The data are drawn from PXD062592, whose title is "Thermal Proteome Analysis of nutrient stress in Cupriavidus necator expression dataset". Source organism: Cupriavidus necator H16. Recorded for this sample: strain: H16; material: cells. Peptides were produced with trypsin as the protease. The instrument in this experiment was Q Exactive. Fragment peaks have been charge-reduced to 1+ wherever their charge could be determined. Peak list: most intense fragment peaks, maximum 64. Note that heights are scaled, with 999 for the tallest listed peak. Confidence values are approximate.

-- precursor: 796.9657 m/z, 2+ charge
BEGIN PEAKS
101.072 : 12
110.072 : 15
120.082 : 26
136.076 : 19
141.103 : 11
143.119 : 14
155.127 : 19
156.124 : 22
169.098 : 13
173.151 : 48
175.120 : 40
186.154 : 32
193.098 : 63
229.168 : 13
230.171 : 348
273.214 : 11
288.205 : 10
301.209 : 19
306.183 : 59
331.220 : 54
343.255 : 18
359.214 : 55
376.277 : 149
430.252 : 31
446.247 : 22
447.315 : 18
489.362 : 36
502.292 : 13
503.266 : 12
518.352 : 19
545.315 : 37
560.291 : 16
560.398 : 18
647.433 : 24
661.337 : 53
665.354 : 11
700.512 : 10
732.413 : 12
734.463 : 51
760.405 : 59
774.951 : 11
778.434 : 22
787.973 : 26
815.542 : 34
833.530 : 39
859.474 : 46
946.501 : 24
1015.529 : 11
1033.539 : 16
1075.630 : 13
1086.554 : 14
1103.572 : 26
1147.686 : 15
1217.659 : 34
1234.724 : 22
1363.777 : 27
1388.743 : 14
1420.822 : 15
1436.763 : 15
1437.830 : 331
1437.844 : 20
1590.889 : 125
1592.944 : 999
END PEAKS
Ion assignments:
230.171  whole tag
331.220  a1
359.214  b1
376.277  y1
446.247  b2
489.362  y2
503.266  b3
560.291  b4
560.398  y3
647.433  y4
661.337  b5
732.413  a6
734.463  y5
760.405  b6
833.530  y6
859.474  b7
946.501  b8
1015.529  b9-H2O
1033.539  b9
1147.686  y10
1217.659  b11
1234.724  y11
Match: (tmt)-ESGGTVVSSALK(tmt) [high, 99%]
Monoisotopic mass: 1591.9187 Da
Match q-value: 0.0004
Observed mass: 1591.917 Da